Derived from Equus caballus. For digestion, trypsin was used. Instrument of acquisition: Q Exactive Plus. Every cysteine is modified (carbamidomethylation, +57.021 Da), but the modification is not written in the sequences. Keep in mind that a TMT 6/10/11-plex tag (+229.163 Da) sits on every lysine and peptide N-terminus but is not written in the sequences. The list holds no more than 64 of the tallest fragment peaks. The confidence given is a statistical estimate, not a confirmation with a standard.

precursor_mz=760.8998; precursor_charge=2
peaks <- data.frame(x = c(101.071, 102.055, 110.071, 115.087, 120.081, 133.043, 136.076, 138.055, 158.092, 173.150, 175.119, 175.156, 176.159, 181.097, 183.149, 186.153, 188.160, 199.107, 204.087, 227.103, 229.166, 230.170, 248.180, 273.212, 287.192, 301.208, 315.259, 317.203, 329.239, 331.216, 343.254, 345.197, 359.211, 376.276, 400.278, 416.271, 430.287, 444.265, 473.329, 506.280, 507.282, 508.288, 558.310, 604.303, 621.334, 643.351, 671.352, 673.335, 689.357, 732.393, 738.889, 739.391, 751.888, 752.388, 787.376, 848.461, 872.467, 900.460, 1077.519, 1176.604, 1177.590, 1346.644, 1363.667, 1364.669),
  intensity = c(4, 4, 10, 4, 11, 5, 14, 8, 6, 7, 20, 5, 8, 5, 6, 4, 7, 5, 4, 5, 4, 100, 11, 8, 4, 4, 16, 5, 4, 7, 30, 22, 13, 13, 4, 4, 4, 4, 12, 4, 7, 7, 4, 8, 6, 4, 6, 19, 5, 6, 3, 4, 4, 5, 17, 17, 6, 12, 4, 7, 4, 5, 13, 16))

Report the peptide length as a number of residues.
It has 11 residues.

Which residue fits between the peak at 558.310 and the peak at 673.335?
The two peaks differ by 115.025; this matches aspartate (D), residue mass 115.027.

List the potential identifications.
1. DVNDNLPTFTR, probability 99%

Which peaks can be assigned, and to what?
120.081: immonium F, 158.092: y1-NH3, 175.119: y1, 230.170: cleaved tag, 317.203: a1, 345.197: b1, 416.271: a2, 444.265: b2, 558.310: b3, 604.303: y5-NH3, 621.334: y5, 673.335: b4, 751.888: precursor-H2O^2, 752.388: precursor-NH3^2, 787.376: b5, 848.461: y7, 872.467: a6, 900.460: b6, 1176.604: y10

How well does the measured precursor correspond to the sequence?
Calculated m/z 760.8990 implies an error of +1.1 ppm.

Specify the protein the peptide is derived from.
Desmocollin 2 (DSC2, F6UVP2), residues 344 to 354.

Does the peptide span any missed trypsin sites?
None.